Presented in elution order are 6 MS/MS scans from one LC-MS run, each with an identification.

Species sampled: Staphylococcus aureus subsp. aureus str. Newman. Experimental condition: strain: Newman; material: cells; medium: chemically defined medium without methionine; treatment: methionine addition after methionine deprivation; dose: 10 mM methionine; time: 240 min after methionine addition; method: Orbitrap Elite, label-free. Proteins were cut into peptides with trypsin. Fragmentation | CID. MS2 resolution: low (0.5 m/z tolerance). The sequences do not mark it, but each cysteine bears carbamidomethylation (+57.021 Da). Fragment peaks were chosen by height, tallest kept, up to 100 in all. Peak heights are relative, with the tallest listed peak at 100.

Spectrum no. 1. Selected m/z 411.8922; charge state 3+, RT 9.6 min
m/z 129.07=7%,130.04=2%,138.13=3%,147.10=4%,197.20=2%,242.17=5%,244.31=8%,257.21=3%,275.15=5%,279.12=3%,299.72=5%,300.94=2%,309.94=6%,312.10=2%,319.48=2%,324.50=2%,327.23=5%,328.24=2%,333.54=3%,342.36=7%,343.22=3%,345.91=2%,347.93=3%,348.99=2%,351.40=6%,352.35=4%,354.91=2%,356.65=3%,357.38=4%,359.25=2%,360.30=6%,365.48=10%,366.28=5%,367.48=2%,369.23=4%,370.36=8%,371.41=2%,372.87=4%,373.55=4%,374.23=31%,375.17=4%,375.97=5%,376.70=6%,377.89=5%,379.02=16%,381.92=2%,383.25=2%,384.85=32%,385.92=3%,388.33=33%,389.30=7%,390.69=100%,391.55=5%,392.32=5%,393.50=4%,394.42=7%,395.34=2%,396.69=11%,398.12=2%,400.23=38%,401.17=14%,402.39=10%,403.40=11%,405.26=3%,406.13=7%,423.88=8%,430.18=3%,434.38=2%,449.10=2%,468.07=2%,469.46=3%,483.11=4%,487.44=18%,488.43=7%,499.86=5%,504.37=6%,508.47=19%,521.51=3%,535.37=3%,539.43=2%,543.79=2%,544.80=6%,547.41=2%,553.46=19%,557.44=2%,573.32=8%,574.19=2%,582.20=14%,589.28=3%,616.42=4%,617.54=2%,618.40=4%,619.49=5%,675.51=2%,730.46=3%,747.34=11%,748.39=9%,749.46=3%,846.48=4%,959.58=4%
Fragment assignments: 147.10 = y_1 +K; 275.15 = y_2 +K; 388.33 = y_3 +I; 487.44 = y_4 +V; 616.42 = y_5 +E; 730.46 = y_6 +N; 508.47 = y_8^2+ +RE; 582.20 = y_9^2+ +M[Oxidation]; 504.37 = b_4; 618.40 = b_5 +N; 747.34 = b_6 +E; 374.23 = b_6^2+; 846.48 = b_7 +V; 959.58 = b_8 +I; 389.30 = y_3 isotope; 488.43 = y_4 isotope; 617.54 = y_5 isotope
Best match: AM[Oxidation]RENEVIKK
Conf.: 0.99
Theoretical neutral mass: 1232.6547 Da; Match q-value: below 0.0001

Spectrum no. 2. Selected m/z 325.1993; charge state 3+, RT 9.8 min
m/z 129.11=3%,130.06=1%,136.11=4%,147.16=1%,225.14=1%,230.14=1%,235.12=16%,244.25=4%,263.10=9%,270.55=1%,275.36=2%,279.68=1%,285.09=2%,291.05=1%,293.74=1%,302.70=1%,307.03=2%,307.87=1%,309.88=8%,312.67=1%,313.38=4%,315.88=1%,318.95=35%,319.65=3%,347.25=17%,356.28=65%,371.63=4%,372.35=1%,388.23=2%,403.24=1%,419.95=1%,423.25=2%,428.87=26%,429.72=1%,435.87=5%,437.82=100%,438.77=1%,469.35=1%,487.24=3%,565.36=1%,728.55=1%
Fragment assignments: 275.36 = y_2 +KK; 356.28 = y_6^2+; 437.82 = y_7^2+ +Y; 263.10 = b_2 +VY; 129.11 = y_1-H2O; 347.25 = y_6-H2O^2+; 428.87 = y_7-H2O^2+; 235.12 = a_2 or b_4-H2O^2+; 318.95 = p-H2O^3+; 136.11 = imm Y
Best match: VYSHVLKK
Conf.: 0.99
Theoretical neutral mass: 972.5757 Da; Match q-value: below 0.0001

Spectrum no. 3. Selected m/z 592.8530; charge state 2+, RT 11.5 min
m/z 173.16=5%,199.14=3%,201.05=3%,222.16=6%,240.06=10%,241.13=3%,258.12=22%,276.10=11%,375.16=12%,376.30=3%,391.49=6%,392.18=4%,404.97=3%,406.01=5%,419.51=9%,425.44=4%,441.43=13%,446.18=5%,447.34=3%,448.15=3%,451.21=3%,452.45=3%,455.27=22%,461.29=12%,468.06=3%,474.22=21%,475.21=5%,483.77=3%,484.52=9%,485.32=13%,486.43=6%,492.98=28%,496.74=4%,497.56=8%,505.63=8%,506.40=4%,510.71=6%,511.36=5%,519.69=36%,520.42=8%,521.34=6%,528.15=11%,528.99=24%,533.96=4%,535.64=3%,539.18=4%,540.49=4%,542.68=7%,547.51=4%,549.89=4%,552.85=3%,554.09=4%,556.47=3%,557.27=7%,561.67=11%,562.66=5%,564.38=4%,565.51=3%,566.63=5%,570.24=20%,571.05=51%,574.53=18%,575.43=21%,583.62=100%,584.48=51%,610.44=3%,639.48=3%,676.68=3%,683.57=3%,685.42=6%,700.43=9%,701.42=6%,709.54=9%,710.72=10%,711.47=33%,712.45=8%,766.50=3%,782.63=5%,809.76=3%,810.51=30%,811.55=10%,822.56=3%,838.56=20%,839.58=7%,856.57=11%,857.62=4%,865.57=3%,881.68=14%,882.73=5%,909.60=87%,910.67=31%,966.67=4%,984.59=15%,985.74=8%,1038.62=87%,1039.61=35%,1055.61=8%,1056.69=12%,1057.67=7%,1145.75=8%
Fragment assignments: 276.10 = y_2 +EK; 375.16 = y_3 +V; 474.22 = y_4 +V; 700.43 = y_6 +PE; 856.57 = y_7 +R; 984.59 = y_8 +K; 492.98 = y_8^2+; 201.05 = b_2 +TV; 485.32 = b_4 +KR; 711.47 = b_6 +PE; 810.51 = b_7 +V; 909.60 = b_8 +V; 455.27 = b_8^2+; 1038.62 = b_9 +E; 258.12 = y_2-H2O; 838.56 = y_7-H2O; 966.67 = y_8-H2O; 564.38 = b_5-H2O; 173.16 = a_2; 583.62 = p-H2O^2+; 376.30 = y_3 isotope; 475.21 = y_4 isotope; 486.43 = b_4 isotope; 701.42 = y_6 isotope; 712.45 = b_6 isotope; 811.55 = b_7 isotope; 839.58 = y_7-H2O isotope; 857.62 = y_7 isotope; 910.67 = b_8 isotope; 985.74 = y_8 isotope; 1039.61 = b_9 isotope
Best match: TVKRPEVVEK
Conf.: 0.99
Theoretical neutral mass: 1183.6925 Da; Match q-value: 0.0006

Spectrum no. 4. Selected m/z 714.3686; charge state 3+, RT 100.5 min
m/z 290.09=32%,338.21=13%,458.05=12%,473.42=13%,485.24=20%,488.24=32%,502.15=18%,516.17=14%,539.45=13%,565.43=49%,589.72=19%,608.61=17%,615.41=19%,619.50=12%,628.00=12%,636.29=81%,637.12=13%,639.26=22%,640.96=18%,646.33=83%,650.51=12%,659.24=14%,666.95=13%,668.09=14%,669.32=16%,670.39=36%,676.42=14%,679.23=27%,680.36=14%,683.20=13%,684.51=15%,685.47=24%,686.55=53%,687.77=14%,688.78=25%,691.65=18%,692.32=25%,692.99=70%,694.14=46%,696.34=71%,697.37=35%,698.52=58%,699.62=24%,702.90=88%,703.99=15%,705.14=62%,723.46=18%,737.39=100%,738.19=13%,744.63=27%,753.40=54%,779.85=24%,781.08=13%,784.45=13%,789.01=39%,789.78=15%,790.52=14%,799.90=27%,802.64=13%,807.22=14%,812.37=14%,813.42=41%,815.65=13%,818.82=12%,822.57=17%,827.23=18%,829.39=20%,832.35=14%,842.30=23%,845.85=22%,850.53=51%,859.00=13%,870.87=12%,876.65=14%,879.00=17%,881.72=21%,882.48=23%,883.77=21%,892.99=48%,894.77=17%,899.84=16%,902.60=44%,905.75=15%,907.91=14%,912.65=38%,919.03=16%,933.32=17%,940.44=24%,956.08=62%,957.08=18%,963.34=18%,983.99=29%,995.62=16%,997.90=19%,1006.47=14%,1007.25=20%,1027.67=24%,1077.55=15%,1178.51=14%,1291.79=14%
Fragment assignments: 338.21 = y_2 +YR; 565.43 = y_4 +NI; 636.29 = y_5 +A; 737.39 = y_6 +T; 850.53 = y_7 +I; 842.30 = y_14^2+; 829.39 = b_7; 1178.51 = b_10 +YGE; 589.72 = b_10^2+; 646.33 = b_11^2+ +L; 702.90 = b_12^2+ +I; 753.40 = b_13^2+ +T; 789.01 = b_14^2+ +A; 845.85 = b_15^2+ +N; 902.60 = b_16^2+ +I; 983.99 = b_17^2+ +Y; 812.37 = b_7-NH3; 637.12 = y_5 isotope; 738.19 = y_6 isotope
Best match: NKDTEQLYGELITANIYR
Conf.: 0.99
Theoretical neutral mass: 2140.0800 Da; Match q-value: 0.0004

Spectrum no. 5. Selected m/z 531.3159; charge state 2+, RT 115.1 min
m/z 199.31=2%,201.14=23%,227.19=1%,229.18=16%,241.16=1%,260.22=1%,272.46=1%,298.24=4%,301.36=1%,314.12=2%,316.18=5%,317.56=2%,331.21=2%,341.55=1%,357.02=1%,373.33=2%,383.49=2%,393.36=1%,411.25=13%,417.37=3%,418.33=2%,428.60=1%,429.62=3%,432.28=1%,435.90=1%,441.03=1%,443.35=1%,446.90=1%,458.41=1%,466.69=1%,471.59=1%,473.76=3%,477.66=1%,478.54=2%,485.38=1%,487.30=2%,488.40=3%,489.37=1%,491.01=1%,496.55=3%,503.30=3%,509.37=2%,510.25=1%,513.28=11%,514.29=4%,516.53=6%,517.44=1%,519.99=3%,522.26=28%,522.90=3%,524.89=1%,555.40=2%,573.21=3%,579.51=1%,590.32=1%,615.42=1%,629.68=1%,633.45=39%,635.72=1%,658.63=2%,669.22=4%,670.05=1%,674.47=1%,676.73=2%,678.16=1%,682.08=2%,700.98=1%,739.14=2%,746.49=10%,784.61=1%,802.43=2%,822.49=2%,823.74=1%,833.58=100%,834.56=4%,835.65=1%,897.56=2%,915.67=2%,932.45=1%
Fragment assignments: 633.45 = y_5; 746.49 = y_6 +I; 833.58 = y_7 +S; 417.37 = y_7^2+; 473.76 = y_8^2+ +I; 229.18 = b_2 +DI; 316.18 = b_3 +S; 298.24 = b_3-H2O; 411.25 = b_4-H2O; 201.14 = a_2; 522.26 = p-H2O^2+; 834.56 = y_7 isotope
Best match: DISIPYILK
Conf.: 0.99
Theoretical neutral mass: 1060.6168 Da; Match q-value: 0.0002

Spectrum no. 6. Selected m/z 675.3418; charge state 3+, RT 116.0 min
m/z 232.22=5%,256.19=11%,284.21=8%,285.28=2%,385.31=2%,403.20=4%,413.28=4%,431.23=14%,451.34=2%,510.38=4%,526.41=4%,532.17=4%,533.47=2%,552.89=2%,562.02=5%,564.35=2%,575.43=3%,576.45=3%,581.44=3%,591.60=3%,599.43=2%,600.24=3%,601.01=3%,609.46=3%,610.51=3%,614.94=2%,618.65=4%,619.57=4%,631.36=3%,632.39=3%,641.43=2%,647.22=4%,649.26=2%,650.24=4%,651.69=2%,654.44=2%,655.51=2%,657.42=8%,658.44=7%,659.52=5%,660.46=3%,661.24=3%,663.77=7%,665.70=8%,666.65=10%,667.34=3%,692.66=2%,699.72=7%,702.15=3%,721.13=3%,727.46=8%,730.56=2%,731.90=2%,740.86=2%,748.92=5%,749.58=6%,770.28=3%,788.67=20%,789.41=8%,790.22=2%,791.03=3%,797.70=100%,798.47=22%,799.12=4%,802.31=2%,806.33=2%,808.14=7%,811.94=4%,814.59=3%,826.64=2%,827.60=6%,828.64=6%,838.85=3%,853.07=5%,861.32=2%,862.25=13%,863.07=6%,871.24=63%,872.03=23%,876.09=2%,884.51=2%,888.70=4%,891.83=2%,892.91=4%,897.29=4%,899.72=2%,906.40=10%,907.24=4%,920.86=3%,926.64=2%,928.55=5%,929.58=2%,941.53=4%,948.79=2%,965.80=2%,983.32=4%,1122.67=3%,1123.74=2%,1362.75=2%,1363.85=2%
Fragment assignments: 284.21 = y_2 +HK; 385.31 = y_3 +T; 532.17 = y_4 +F; 789.41 = y_6 +EK; 1122.67 = y_9 +EFG; 871.24 = b_15^2+; 862.25 = b_15-H2O^2+; 790.22 = y_6 isotope; 1123.74 = y_9 isotope
Best match: KELGLTMEEFGEKFTHK
Conf.: 0.95
Theoretical neutral mass: 2023.0085 Da; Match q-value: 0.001